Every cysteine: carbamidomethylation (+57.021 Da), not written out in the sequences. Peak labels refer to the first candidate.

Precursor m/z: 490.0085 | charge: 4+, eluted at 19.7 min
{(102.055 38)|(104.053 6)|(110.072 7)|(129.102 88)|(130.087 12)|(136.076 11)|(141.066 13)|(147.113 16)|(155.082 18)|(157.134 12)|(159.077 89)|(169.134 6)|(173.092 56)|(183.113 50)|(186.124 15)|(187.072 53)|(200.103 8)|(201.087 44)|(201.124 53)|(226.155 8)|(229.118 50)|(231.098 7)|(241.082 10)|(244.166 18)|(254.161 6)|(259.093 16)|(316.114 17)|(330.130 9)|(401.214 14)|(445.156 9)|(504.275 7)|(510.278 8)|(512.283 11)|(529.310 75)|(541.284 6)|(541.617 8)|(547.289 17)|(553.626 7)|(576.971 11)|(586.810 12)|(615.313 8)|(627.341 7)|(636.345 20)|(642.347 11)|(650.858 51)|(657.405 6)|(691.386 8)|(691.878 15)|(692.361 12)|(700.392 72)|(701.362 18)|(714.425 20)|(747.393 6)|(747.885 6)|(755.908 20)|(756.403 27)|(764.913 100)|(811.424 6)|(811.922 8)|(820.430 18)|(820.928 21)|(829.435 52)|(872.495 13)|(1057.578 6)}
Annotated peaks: y(1) = 147.113, y(4) = 529.310, y(5) = 657.405, y(6) = 714.425, y(8) = 872.495, y(10) = 1057.578, y(12)²⁺ = 650.858, y(13)²⁺ = 700.392, y(14)²⁺ = 764.913, y(14)³⁺ = 510.278, y(15)²⁺ = 829.435, y(16)³⁺ = 576.971, y(17)³⁺ = 615.313, b(2) = 229.118, y(1)-H2O = 129.102, y(1)-NH3 = 130.087, y(4)-NH3 = 512.283, y(12)-NH3²⁺ = 642.347, y(13)-H2O²⁺ = 691.386, y(13)-NH3²⁺ = 691.878, y(14)-H2O²⁺ = 755.908, y(14)-NH3²⁺ = 756.403, y(15)-H2O²⁺ = 820.430, y(15)-NH3²⁺ = 820.928, a(2) = 201.124, int GT-H2O = 141.066, int GT = 159.077, int AE-CO = 173.092, int GK = 186.124, int DA = 187.072, int AE = 201.087, int KP = 226.155, int EE-CO = 231.098, int EE-H2O = 241.082, int PR = 254.161, int EE = 259.093, int DAE = 316.114, int AEE = 330.130, int DAEE = 445.156, E immonium = 102.055
Call: LDAEEVSRGQGTGKPREK (firm, 99%)
Modified residues: none
Elemental formula: C80H137N27O30
Theoretical neutral mass: 1956.0025 Da
Matched intensity: 80%
From protein: NADPH:adrenodoxin oxidoreductase, mitochondrial (Fdxr, Q61578)
Species: Mus musculus
Precursor neutral mass: 1956.005 Da
Stretches of unproven order: S7-R8, G9-Q10, G11-T12, P15-E17

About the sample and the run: The specimen is from Mus musculus. Digestion enzyme: trypsin. Fragmentation was done with HCD.